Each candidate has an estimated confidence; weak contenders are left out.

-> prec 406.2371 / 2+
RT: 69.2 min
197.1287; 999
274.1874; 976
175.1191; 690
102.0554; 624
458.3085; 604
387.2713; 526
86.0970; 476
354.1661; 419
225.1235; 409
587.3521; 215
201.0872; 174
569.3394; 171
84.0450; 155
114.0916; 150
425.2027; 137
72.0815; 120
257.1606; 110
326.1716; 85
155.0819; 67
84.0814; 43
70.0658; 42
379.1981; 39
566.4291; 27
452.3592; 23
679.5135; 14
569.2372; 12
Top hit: [Gln->pyro-Glu]-QLEAIVR [0.99]
Chemical formula: C36H62N10O11; Monoisotopic mass: 810.4600 Da; Error: -0.4 ppm; Matched intensity: 94%; Bond coverage: 5 of 6; Protein: DNA replication licensing factor MCM5 (Mcm5, P49718); Location: 612-618
Fragment annotation:
72.0815,Imm-V
84.0450,a1+
86.0970,Imm-L/I
102.0554,Imm-E
175.1191,y1+
197.1287,a2+
201.0872,internal-EA
225.1235,b2+
257.1606,y2-NH3+
274.1874,y2+
326.1716,a3+
354.1661,b3+
387.2713,y3+
425.2027,b4+
458.3085,y4+
569.3394,y5-H2O+
587.3521,y5+

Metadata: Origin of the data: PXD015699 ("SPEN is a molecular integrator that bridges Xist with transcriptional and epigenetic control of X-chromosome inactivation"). Species of origin: Mus musculus. The sample: material: nuclear extract; extract: GFP-trap immunoprecipitate. The sample was digested using trypsin. Recorded with HCD fragmentation (instrument: Q Exactive HF-X).